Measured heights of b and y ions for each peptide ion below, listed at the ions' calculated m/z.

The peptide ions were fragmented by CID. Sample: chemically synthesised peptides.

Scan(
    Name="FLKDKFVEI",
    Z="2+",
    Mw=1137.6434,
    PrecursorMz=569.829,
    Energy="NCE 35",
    msms=[(261.145,21,"y2"),(261.160,21,"b2"),(316.692,1,"b5^2"),(318.192,1,"y5^2"),(360.213,5,"y3"),(389.255,3,"b3"),(390.226,2,"b6^2"),(439.753,47,"y7^2"),(439.760,47,"b7^2"),(496.295,18,"y8^2"),(504.282,60,"b4"),(507.281,5,"y4"),(632.377,10,"b5"),(635.376,9,"y5"),(750.403,34,"y6"),(779.445,10,"b6"),(878.498,100,"y7"),(878.513,100,"b7"),(991.582,3,"y8"),(1007.556,10,"b8")]
)

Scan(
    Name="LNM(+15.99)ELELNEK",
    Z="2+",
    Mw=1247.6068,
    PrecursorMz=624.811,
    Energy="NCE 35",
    msms=[(228.134,23,"b2"),(276.155,14,"y2"),(373.208,15,"y6^2"),(375.170,17,"b3"),(390.198,58,"y3"),(503.282,75,"y4"),(504.212,44,"b4"),(511.247,100,"y8^2"),(568.269,82,"y9^2"),(617.296,8,"b5"),(632.325,53,"y5"),(745.409,65,"y6"),(746.339,52,"b6"),(859.423,18,"b7"),(874.452,75,"y7"),(973.466,8,"b8"),(1021.487,76,"y8"),(1102.509,13,"b9"),(1135.530,6,"y9")]
)

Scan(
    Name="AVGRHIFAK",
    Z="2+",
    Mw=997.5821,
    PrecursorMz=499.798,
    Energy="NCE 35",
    msms=[(147.113,16,"y1"),(171.113,11,"b2"),(218.150,27,"y2"),(228.134,5,"b3"),(261.151,9,"b5^2"),(308.184,2,"y5^2"),(317.693,13,"b6^2"),(365.218,52,"y3"),(384.235,22,"b4"),(386.235,24,"y6^2"),(391.227,54,"b7^2"),(414.746,32,"y7^2"),(426.746,81,"b8^2"),(464.280,34,"y8^2"),(478.302,41,"y4"),(521.294,20,"b5"),(615.361,11,"y5"),(634.378,73,"b6"),(771.462,6,"y6"),(781.447,75,"b7"),(828.484,23,"y7"),(852.484,100,"b8")]
)

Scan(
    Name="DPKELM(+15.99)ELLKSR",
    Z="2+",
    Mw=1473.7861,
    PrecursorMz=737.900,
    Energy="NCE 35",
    msms=[(213.087,1,"b2"),(262.151,1,"y2"),(341.182,1,"b3"),(373.232,1,"y6^2"),(390.246,1,"y3"),(430.197,1,"b7^2"),(470.225,1,"b4"),(486.739,1,"b8^2"),(503.292,1,"y8^2"),(503.330,1,"y4"),(543.281,1,"b9^2"),(567.813,1,"y9^2"),(583.309,1,"b5"),(607.328,1,"b10^2"),(616.414,1,"y5"),(631.860,7,"y10^2"),(650.844,1,"b11^2"),(680.387,100,"y11^2"),(730.344,1,"b6"),(745.457,1,"y6"),(859.387,1,"b7"),(892.492,1,"y7"),(972.471,1,"b8"),(1005.576,3,"y8"),(1085.555,1,"b9"),(1134.619,3,"y9"),(1213.650,1,"b10"),(1262.714,1,"y10"),(1300.682,1,"b11"),(1359.766,1,"y11")]
)

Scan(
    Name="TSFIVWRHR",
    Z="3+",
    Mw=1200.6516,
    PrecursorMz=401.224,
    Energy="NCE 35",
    msms=[(175.119,1,"y1"),(189.087,9,"b2"),(234.643,1,"y3^2"),(312.178,1,"y2"),(327.683,1,"y4^2"),(336.155,1,"b3"),(377.217,3,"y5^2"),(433.759,8,"y6^2"),(449.239,1,"b4"),(468.279,1,"y3"),(507.293,100,"y7^2"),(514.277,1,"b8^2"),(548.308,1,"b5"),(550.809,14,"y8^2"),(654.358,1,"y4"),(734.387,1,"b6"),(753.427,1,"y5"),(890.488,1,"b7")]
)

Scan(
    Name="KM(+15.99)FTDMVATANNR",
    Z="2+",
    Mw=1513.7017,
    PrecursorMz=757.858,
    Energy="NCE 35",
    msms=[(276.138,9,"b2"),(289.162,9,"y2"),(373.201,9,"y7^2"),(403.205,21,"y3"),(423.206,13,"b3"),(435.198,4,"b7^2"),(474.242,51,"y4"),(496.235,19,"y9^2"),(521.241,4,"b9^2"),(524.254,11,"b4"),(575.290,69,"y5"),(620.293,5,"y11^2"),(639.281,37,"b5"),(646.327,100,"y6"),(745.395,43,"y7"),(770.321,7,"b6"),(869.390,32,"b7"),(876.436,83,"y8"),(940.427,67,"b8"),(991.463,43,"y9"),(1041.474,20,"b9"),(1092.510,31,"y10"),(1112.511,20,"b10"),(1226.554,9,"b11"),(1239.579,68,"y11"),(1340.597,25,"b12"),(1386.614,42,"y12")]
)

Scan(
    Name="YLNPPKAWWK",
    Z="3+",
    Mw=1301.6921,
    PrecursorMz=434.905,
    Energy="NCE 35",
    msms=[(147.113,1,"y1"),(167.100,1,"y2^2"),(260.139,2,"y3^2"),(277.155,11,"b2"),(295.658,1,"y4^2"),(333.192,1,"y2"),(359.705,1,"y5^2"),(391.198,4,"b3"),(408.232,3,"y6^2"),(456.758,35,"y7^2"),(485.761,1,"b8^2"),(488.250,1,"b4"),(513.780,100,"y8^2"),(519.271,1,"y3"),(570.322,21,"y9^2"),(578.801,1,"b9^2"),(585.303,1,"b5"),(590.309,1,"y4"),(713.398,1,"b6"),(718.404,1,"y5"),(784.435,1,"b7"),(815.456,1,"y6"),(912.509,1,"y7"),(970.515,1,"b8"),(1026.552,1,"y8")]
)

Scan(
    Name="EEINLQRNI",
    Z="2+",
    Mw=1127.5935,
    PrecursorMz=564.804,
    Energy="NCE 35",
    msms=[(246.145,16,"y2"),(259.092,15,"b2"),(322.198,1,"y5^2"),(372.177,7,"b3"),(379.219,4,"y6^2"),(402.246,79,"y3"),(435.761,22,"y7^2"),(442.235,3,"b7^2"),(486.219,10,"b4"),(499.257,66,"b8^2"),(500.283,7,"y8^2"),(530.305,100,"y4"),(599.304,18,"b5"),(643.389,37,"y5"),(727.362,12,"b6"),(757.432,55,"y6"),(870.516,23,"y7"),(883.463,20,"b7"),(997.506,4,"b8"),(999.558,5,"y8")]
)

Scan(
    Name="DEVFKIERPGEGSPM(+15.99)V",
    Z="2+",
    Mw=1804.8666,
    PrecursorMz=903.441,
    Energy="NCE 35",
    msms=[(245.077,1,"b2"),(265.122,1,"y2"),(344.145,18,"b3"),(362.174,29,"y3"),(449.206,3,"y4"),(473.227,2,"y9^2"),(491.214,11,"b4"),(506.228,1,"y5"),(509.272,1,"b8^2"),(586.309,3,"b10^2"),(594.290,1,"y11^2"),(619.309,6,"b5"),(635.271,2,"y6"),(650.830,4,"b11^2"),(658.337,16,"y12^2"),(679.341,1,"b12^2"),(692.292,2,"y7"),(722.857,13,"b13^2"),(731.872,17,"y13^2"),(732.393,48,"b6"),(771.383,11,"b14^2"),(781.406,24,"y14^2"),(789.345,75,"y8"),(844.901,26,"b15^2"),(845.927,54,"y15^2"),(861.435,26,"b7"),(945.446,38,"y9"),(1017.536,100,"b8"),(1074.488,58,"y10"),(1114.589,1,"b9"),(1171.611,4,"b10"),(1187.573,58,"y11"),(1300.653,25,"b11"),(1315.667,16,"y12"),(1357.675,7,"b12"),(1444.707,31,"b13"),(1462.736,6,"y13"),(1541.759,1,"b14"),(1561.804,1,"y14"),(1688.795,1,"b15")]
)

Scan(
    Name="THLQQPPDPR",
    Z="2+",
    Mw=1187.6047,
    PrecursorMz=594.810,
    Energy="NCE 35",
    msms=[(175.119,2,"y1"),(239.114,4,"b2"),(272.172,69,"y2"),(291.156,1,"y5^2"),(352.198,4,"b3"),(353.188,1,"b6^2"),(355.185,1,"y6^2"),(387.199,1,"y3"),(401.714,1,"b7^2"),(419.214,1,"y7^2"),(459.227,1,"b8^2"),(480.257,5,"b4"),(484.251,1,"y4"),(507.754,2,"b9^2"),(544.286,2,"y9^2"),(581.304,13,"y5"),(608.315,16,"b5"),(705.368,1,"b6"),(709.363,3,"y6"),(802.421,1,"b7"),(837.421,5,"y7"),(917.448,100,"b8"),(950.505,10,"y8"),(1014.500,1,"b9"),(1087.564,1,"y9")]
)

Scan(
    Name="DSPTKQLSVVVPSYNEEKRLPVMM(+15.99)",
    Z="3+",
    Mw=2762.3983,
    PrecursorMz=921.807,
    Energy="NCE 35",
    msms=[(265.134,1,"b5^2"),(297.094,3,"y2"),(300.119,1,"b3"),(329.164,1,"b6^2"),(396.162,1,"y3"),(401.167,2,"b4"),(429.222,2,"b8^2"),(445.751,4,"y7^2"),(478.756,2,"b9^2"),(493.215,9,"y4"),(510.272,3,"y8^2"),(528.290,3,"b10^2"),(529.262,2,"b5"),(574.794,1,"y9^2"),(577.824,1,"b11^2"),(606.299,4,"y5"),(626.351,3,"b12^2"),(631.815,2,"y10^2"),(657.320,12,"b6"),(713.347,2,"y11^2"),(751.398,9,"b14^2"),(756.863,5,"y12^2"),(762.400,11,"y6"),(770.404,8,"b7"),(805.389,75,"y13^2"),(808.420,3,"b15^2"),(854.923,100,"y14^2"),(857.436,10,"b8"),(872.941,5,"b16^2"),(890.495,10,"y7"),(904.458,21,"y15^2"),(937.463,1,"b17^2"),(953.992,10,"y16^2"),(956.505,11,"b9"),(997.508,57,"y17^2"),(1001.510,1,"b18^2"),(1019.538,6,"y8"),(1054.050,49,"y18^2"),(1055.573,19,"b10"),(1079.561,4,"b19^2"),(1118.079,58,"y19^2"),(1148.580,3,"y9"),(1154.642,16,"b11"),(1182.127,10,"y20^2"),(1184.629,1,"b21^2"),(1232.651,6,"y21^2"),(1234.163,4,"b22^2"),(1251.694,1,"b12"),(1262.623,5,"y10"),(1281.177,2,"y22^2"),(1324.693,1,"y23^2"),(1338.726,1,"b13"),(1425.687,1,"y11"),(1501.790,1,"b14"),(1512.719,2,"y12"),(1609.771,24,"y13"),(1615.833,1,"b15"),(1708.840,2,"y14"),(1744.875,1,"b16"),(1807.908,1,"y15"),(1873.918,1,"b17"),(1906.977,1,"y16"),(1994.009,1,"y17")]
)

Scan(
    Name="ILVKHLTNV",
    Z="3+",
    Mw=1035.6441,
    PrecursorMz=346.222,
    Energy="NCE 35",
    msms=[(118.086,18,"y1"),(227.175,26,"b2"),(232.129,1,"y2"),(292.164,3,"y5^2"),(296.202,4,"b5^2"),(333.177,2,"y3"),(352.745,2,"b6^2"),(356.211,1,"y6^2"),(403.268,7,"b7^2"),(405.745,100,"y7^2"),(446.261,6,"y4"),(454.339,2,"b4"),(462.287,92,"y8^2"),(583.320,1,"y5"),(591.398,1,"b5"),(704.482,1,"b6"),(711.415,1,"y6"),(805.529,1,"b7"),(810.483,1,"y7")]
)

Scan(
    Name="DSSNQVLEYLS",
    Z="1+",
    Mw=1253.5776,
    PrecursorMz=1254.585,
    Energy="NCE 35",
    msms=[(382.197,1,"y3"),(404.141,1,"b4"),(511.240,1,"y4"),(532.200,1,"b5"),(624.324,1,"y5"),(631.268,3,"b6"),(723.392,3,"y6"),(744.352,6,"b7"),(851.451,1,"y7"),(873.395,15,"b8"),(965.494,1,"y8"),(1036.458,44,"b9"),(1052.526,1,"y9"),(1139.558,1,"y10"),(1149.542,100,"b10")]
)

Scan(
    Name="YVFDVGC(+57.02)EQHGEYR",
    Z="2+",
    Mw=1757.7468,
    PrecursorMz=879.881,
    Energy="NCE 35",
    msms=[(263.139,4,"b2"),(338.182,21,"y2"),(410.207,1,"b3"),(467.225,3,"y3"),(524.246,25,"y4"),(525.234,20,"b4"),(539.722,2,"y8^2"),(568.233,6,"y9^2"),(617.767,46,"y10^2"),(618.261,46,"b10^2"),(624.303,5,"b5"),(646.772,1,"b11^2"),(661.305,29,"y5"),(675.281,20,"y11^2"),(681.324,2,"b6"),(711.293,2,"b12^2"),(748.815,82,"y12^2"),(789.364,19,"y6"),(798.349,6,"y13^2"),(841.355,2,"b7"),(918.406,14,"y7"),(970.398,3,"b8"),(1078.437,17,"y8"),(1098.456,4,"b9"),(1135.458,100,"y9"),(1234.527,31,"y10"),(1235.515,31,"b10"),(1292.536,4,"b11"),(1349.554,12,"y11"),(1421.579,18,"b12"),(1496.622,11,"y12"),(1584.642,5,"b13"),(1595.691,1,"y13")]
)